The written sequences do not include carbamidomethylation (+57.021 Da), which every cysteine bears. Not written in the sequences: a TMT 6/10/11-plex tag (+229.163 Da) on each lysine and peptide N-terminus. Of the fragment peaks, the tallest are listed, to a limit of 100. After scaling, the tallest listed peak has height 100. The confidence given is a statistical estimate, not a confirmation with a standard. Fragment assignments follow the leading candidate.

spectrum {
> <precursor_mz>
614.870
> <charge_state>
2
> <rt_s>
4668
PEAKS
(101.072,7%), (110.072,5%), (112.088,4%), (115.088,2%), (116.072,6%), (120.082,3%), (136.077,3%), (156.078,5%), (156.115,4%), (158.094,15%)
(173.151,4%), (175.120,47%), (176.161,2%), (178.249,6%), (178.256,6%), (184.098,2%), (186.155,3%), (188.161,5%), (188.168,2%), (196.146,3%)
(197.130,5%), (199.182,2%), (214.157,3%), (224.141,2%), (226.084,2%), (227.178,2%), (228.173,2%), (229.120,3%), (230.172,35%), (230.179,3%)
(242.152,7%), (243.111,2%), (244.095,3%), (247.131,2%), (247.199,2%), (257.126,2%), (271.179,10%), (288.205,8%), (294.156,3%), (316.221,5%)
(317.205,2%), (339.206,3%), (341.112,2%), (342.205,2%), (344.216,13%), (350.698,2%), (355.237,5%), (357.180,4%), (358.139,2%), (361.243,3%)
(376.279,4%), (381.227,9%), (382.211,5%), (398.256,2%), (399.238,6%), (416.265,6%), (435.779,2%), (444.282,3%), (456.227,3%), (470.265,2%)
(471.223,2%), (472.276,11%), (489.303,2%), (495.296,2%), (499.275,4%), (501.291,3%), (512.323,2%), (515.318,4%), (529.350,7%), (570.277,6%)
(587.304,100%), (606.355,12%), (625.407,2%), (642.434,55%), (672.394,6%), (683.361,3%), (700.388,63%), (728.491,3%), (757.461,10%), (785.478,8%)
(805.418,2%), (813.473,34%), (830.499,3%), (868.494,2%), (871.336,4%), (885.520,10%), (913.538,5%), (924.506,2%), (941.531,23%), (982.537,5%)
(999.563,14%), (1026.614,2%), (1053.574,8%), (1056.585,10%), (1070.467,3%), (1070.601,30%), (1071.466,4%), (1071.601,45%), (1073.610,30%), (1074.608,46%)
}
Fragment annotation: 175.120 -> y1, 288.205 -> y2, 416.265 -> y3, 529.350 -> y4, 642.434 -> y5, 757.461 -> y6, 885.520 -> y7, 344.216 -> b1, 472.276 -> b2, 587.304 -> b3, 700.388 -> b4, 813.473 -> b5, 941.531 -> b6, 158.094 -> y1-NH3, 271.179 -> y2-NH3, 398.256 -> y3-H2O, 399.238 -> y3-NH3, 512.323 -> y4-NH3, 625.407 -> y5-NH3, 868.494 -> y7-NH3, 570.277 -> b3-NH3, 683.361 -> b4-NH3, 924.506 -> b6-NH3, 316.221 -> a1, 444.282 -> a2, 672.394 -> a4, 785.478 -> a5, 913.538 -> a6, 606.355 -> p-NH3^2, 199.182 -> int(LI-CO), 214.157 -> int(IQ-CO), 227.178 -> int(LI), 229.120 -> int(DL), 242.152 -> int(IQ), 244.095 -> int(QD), 342.205 -> int(DLI), 355.237 -> int(LIQ), 357.180 -> int(QDL), 470.265 -> int(QDLI), 101.072 -> imm(Q), 112.088 -> imm(R-NH3), 230.172 -> cleaved tag
Suggested sequence: NQDLIQLR
Probability correct: 99%
Calculated monoisotopic mass: 1227.7138 Da | Intensity explained: 61% | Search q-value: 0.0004 | From protein: 4Fe-4S ferredoxin iron-sulfur binding domain protein (Dhaf_1510, B8FP37) | Protein's organism: Desulfitobacterium hafniense | Observed mass: 1227.725 Da | Order not fixed by the main ion series: none

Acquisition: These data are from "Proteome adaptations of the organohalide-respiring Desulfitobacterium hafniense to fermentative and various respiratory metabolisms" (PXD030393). The sample under study is from Desulfitobacterium hafniense DCB-2. Conditions of this sample: strain: DCB-2; material: cells; extract: OFF-Gel peptide fraction; fraction: 04. The digesting enzyme was trypsin. Instrument: Orbitrap Fusion Lumos, HCD.